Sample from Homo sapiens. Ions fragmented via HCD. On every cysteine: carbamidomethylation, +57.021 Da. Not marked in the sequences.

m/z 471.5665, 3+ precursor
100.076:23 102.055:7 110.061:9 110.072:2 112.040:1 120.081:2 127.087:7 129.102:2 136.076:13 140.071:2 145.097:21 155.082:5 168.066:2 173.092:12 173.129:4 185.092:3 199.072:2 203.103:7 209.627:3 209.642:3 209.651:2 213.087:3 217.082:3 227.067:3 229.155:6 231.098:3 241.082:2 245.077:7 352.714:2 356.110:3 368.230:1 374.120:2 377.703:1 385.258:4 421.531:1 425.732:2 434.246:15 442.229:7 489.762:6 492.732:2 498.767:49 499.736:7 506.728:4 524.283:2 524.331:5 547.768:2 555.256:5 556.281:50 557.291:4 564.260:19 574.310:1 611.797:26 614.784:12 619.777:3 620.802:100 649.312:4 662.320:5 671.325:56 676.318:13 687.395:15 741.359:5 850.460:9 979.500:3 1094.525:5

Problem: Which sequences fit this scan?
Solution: ATEDEYYRRPL
P(correct): 0.99
Next best: n/a

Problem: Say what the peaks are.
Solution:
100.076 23 ?
102.055 7 imm E
110.061 9 ?
110.072 2 ?
112.040 1 ?
120.081 2 ?
127.087 7 ?
129.102 2 ?
136.076 13 imm Y
140.071 2 ?
145.097 21 a2
155.082 5 b2-H2O
168.066 2 ?
173.092 12 b2
173.129 4 ?
185.092 3 ?
199.072 2 ?
203.103 7 int. TE-CO
209.627 3 ?
209.642 3 ?
209.651 2 ?
213.087 3 int. TE-H2O
217.082 3 int. ED-CO
227.067 3 int. ED-H2O
229.155 6 y2
231.098 3 int. TE
241.082 2 ?
245.077 7 int. ED
352.714 2 y5(2+)
356.110 3 int. EDE-H2O
368.230 1 y3-NH3
374.120 2 int. EDE
377.703 1 ?
385.258 4 y3
421.531 1 ?
425.732 2 y6-NH3(2+)
434.246 15 y6(2+)
442.229 7 ?
489.762 6 y7-H2O(2+)
492.732 2 ?
498.767 49 y7(2+)
499.736 7 ?
506.728 4 ?
524.283 2 ?
524.331 5 y4-NH3
547.768 2 y8-NH3(2+)
555.256 5 ?
556.281 50 y8(2+)
557.291 4 ?
564.260 19 ?
574.310 1 ?
611.797 26 y9-H2O(2+)
614.784 12 ?
619.777 3 ?
620.802 100 y9(2+)
649.312 4 ?
662.320 5 y10-H2O(2+)
671.325 56 y10(2+)
676.318 13 ?
687.395 15 y5-NH3
741.359 5 ?
850.460 9 y6-NH3
979.500 3 y7-NH3
1094.525 5 y8-NH3

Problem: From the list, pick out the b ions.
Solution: b2.

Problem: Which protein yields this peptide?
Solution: Cystatin-S (CST4, P01036), residues 58 to 68.